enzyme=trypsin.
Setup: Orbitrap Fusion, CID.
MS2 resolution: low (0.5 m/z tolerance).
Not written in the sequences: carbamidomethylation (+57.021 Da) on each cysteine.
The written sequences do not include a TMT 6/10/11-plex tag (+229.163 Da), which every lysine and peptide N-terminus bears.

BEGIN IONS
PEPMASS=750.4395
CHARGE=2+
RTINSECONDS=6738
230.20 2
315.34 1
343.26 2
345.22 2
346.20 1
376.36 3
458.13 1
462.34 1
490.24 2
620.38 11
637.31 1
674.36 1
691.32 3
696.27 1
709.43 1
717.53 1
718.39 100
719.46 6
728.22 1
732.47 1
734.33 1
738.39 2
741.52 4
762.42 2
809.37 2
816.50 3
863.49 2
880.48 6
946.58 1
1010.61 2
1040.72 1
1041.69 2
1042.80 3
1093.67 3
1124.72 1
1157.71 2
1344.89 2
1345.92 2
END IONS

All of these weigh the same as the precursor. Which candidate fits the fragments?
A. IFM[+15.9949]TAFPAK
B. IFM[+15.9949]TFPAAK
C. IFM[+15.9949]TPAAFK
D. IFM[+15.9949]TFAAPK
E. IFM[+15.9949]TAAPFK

E (IFM[+15.9949]TAAPFK). b and y ions matched: 13 for A, 10 for B, 10 for C, 10 for D and 15 for E.

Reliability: very strong
Fragment annotation: {"376.36": "y1", "620.38": "y3", "691.32": "y4", "1010.61": "y7", "1157.71": "y8", "343.26": "b1", "490.24": "b2", "637.31": "b3", "738.39": "b4", "809.37": "b5", "880.48": "b6", "462.34": "a2", "741.52": "p-H2O^2+"}